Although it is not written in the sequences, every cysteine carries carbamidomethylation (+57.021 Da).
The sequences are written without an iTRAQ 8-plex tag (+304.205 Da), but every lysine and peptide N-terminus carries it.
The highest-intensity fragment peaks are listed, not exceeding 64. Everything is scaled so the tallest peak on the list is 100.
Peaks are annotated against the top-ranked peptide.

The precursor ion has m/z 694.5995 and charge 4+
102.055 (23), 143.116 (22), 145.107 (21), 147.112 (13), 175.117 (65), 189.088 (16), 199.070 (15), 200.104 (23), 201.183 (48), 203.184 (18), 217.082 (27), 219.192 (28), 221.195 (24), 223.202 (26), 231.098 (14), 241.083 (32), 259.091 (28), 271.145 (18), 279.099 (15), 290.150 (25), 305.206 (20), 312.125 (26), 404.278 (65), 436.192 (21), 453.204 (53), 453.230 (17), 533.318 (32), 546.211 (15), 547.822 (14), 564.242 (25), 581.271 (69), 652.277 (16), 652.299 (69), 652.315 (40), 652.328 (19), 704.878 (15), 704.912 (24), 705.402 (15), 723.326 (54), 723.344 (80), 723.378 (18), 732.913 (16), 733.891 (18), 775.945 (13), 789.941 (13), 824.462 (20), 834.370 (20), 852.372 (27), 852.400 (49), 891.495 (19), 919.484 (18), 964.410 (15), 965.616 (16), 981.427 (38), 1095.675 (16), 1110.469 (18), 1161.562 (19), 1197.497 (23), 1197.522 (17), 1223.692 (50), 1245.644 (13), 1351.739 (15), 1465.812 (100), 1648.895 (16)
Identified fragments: b9 at 1465.812, y6 at 723.344, y4 at 581.271, y5 at 652.299, b1 at 404.278, y1 at 175.117, y3 at 453.204, b5 at 1223.692, y8 at 981.427, b2 at 533.318, internal-EE at 259.091, internal-SE at 217.082, y7 at 852.372, y2 at 290.150, y4-NH3 at 564.242, b8 2+ at 704.912, y10 at 1197.497, imm. E at 102.055, y7-H2O at 834.370, b11-H2O 2+ at 824.462, y9 at 1110.469, b3 at 965.616, b11-NH3 at 1648.895, y8-NH3 at 964.410, b7 at 1351.739, internal-SE-H2O at 199.070, b4 2+ at 547.822, b10 2+ at 789.941
Top hit: VEKEEAGGGISEEEAAQYDR
Confidence in the match: high, 99%
Runners-up: none in contention
Mods: only the fixed ones
Molecular formula: C103[13C]14H187N31[15N]2O44
Backbone bonds with an ion: 18 of 19
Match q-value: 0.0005
Protein match: SUMO-activating enzyme subunit 1 (SAE1, A0ABI8AEC6)
Residues: 2-21
Protein's organism: Felis catus
Observed mass: 2774.369 Da
Stretches of unproven order: A6-G7

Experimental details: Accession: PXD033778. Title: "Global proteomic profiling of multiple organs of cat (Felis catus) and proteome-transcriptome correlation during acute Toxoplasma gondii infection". The sample originates from Felis catus. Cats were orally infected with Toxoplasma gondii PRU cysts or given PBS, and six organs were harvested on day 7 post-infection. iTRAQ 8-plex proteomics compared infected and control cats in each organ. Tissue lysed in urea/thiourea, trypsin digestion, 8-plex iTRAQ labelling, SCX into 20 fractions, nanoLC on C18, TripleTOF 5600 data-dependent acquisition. Conditions of this sample: time: 7 days post-infection. The peptides result from digestion with trypsin. The instrument in this experiment was TripleTOF 5600.